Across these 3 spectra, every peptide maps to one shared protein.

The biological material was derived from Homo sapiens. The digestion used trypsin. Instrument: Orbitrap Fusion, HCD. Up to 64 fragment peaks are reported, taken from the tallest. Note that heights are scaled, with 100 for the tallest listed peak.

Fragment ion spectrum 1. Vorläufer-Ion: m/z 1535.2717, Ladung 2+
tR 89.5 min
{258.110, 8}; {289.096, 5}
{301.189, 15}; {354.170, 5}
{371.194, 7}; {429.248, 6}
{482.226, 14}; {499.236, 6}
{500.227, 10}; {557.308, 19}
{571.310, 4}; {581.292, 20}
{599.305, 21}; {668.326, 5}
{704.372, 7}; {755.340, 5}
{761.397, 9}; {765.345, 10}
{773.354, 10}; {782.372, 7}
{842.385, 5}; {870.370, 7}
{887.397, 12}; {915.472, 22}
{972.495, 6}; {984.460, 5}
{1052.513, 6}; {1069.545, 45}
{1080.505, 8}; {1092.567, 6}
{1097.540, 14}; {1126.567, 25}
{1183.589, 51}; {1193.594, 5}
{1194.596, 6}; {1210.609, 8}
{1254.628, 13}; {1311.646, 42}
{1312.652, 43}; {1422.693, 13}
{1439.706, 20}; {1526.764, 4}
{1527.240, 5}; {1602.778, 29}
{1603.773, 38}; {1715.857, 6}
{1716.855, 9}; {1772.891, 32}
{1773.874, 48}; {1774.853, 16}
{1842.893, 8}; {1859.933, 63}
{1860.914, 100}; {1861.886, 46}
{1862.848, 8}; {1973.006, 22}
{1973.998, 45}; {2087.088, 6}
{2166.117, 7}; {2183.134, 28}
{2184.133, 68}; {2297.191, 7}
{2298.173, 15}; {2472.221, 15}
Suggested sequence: ELEQVC(pam)NPIISGLYQGAGGPGPGGFGAQGPK, 90%
Ion assignments:
- 258.110: int(EQ)
- 289.096: int(C(pam)N)
- 301.189: y3
- 354.170: b3-H2O
- 371.194: int(LEQ)
- 429.248: y4
- 482.226: b4-H2O
- 499.236: int(C(pam)NPI)
- 557.308: y6
- 571.310: a5
- 581.292: b5-H2O
- 599.305: b5
- 704.372: y7
- 755.340: b6-H2O
- 761.397: y8
- 773.354: b6
- 870.370: b7-NH3
- 887.397: b7
- 915.472: y10
- 972.495: y11
- 984.460: b8
- 1052.513: y12-NH3
- 1069.545: y12
- 1080.505: b9-NH3
- 1097.540: b9
- 1126.567: y13
- 1183.589: y14
- 1193.594: b10-NH3
- 1194.596: b10-NH3 M+1
- 1210.609: b10
- 1254.628: y15
- 1311.646: y16
- 1312.652: y16 M+1
- 1422.693: y17-NH3
- 1439.706: y17
- 1526.764: p-NH3 2+
- 1602.778: y18
- 1603.773: y18 M+1
- 1715.857: y19
- 1716.855: y19 M+1
- 1772.891: y20
- 1842.893: y21-NH3
- 1859.933: y21
- 1973.006: y22
- 1973.998: y22 M+1
- 2166.117: y24-NH3
- 2183.134: y24
- 2184.133: y24 M+1
- 2297.191: y25

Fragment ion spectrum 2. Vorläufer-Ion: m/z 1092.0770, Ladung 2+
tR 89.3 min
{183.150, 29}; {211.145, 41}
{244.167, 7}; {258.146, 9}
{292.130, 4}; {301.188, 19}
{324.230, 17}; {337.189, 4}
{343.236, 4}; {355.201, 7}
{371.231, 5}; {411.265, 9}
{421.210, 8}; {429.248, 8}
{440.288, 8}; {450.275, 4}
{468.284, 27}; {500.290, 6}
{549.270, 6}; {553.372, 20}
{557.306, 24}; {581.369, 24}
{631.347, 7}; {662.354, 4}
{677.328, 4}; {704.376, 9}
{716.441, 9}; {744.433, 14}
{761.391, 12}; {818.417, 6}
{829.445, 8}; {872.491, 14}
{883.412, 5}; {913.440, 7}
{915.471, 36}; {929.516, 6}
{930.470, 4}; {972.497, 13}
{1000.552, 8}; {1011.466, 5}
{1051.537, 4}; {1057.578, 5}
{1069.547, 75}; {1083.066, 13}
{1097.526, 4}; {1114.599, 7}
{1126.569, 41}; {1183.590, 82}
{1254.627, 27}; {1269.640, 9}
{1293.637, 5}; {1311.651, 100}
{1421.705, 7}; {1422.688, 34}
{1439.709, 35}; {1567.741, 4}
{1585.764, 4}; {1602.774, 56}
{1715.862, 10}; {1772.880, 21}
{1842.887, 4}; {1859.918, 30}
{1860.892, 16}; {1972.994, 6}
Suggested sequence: PIISGLYQGAGGPGPGGFGAQGPK, 99%
Ion assignments:
- 183.150: a2
- 211.145: b2
- 244.167: y2
- 258.146: int(ISG)
- 292.130: int(YQ)
- 301.188: y3
- 324.230: b3
- 371.231: int(IISG)
- 411.265: b4
- 421.210: int(SGLY)
- 429.248: y4
- 440.288: a5
- 450.275: b5-H2O
- 468.284: b5
- 500.290: y5
- 553.372: a6
- 557.306: y6
- 581.369: b6
- 704.376: y7
- 716.441: a7
- 744.433: b7
- 761.391: y8
- 818.417: y9
- 872.491: b8
- 915.471: y10
- 929.516: b9
- 972.497: y11
- 1000.552: b10
- 1057.578: b11
- 1069.547: y12
- 1083.066: p-H2O 2+
- 1114.599: b12
- 1126.569: y13
- 1183.590: y14
- 1254.627: y15
- 1311.651: y16
- 1422.688: y17-NH3
- 1439.709: y17
- 1602.774: y18
- 1715.862: y19
- 1772.880: y20
- 1842.887: y21-NH3
- 1859.918: y21
- 1972.994: y22

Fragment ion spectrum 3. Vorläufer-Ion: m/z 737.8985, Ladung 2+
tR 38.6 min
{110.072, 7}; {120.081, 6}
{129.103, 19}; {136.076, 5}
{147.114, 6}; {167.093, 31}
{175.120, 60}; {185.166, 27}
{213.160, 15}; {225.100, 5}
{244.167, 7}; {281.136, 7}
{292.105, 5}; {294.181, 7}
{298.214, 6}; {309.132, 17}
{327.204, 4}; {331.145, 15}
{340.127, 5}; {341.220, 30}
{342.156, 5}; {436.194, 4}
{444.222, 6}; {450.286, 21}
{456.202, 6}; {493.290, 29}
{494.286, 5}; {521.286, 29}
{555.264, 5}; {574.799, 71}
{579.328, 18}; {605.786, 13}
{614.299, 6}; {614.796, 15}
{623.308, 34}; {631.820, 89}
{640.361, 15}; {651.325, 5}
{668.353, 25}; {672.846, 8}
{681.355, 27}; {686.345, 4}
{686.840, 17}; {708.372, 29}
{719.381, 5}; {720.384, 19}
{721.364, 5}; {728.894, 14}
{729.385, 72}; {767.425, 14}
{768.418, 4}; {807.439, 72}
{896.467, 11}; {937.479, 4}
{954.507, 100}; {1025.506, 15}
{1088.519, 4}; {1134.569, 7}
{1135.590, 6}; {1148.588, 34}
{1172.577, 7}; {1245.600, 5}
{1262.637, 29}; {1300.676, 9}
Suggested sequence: LVNH(cam)FVEEFKR, 90%
Ion assignments:
- 110.072: immonium H
- 120.081: immonium F
- 175.120: y1
- 185.166: a2
- 213.160: b2
- 281.136: int(NH(cam)-CO)
- 309.132: int(NH(cam))
- 327.204: b3
- 342.156: int(H(cam)F)
- 450.286: y3
- 456.202: int(NH(cam)F)
- 493.290: a4
- 521.286: b4
- 574.799: y8 2+
- 579.328: y4
- 623.308: y9-NH3 2+
- 631.820: y9 2+
- 640.361: a5
- 651.325: b5-NH3
- 668.353: b5
- 672.846: y10-NH3 2+
- 681.355: y10 2+
- 708.372: y5
- 728.894: p-H2O 2+
- 729.385: p-NH3 2+
- 767.425: b6
- 807.439: y6
- 896.467: b7
- 937.479: y7-NH3
- 954.507: y7
- 1025.506: b8
- 1148.588: y8
- 1172.577: b9
- 1245.600: y9-NH3
- 1262.637: y9
- 1300.676: b10

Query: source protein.
Heat shock 70 kDa protein 1A (HSPA1A, P0DMV8).

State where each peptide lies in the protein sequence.
LVNHFVEEFKR (237-247), ELEQVCNPIISGLYQGAGGPGPGGFGAQGPK (598-628), PIISGLYQGAGGPGPGGFGAQGPK (605-628).

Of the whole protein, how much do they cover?
They cover 7% of the protein, 42 of its 641 residues.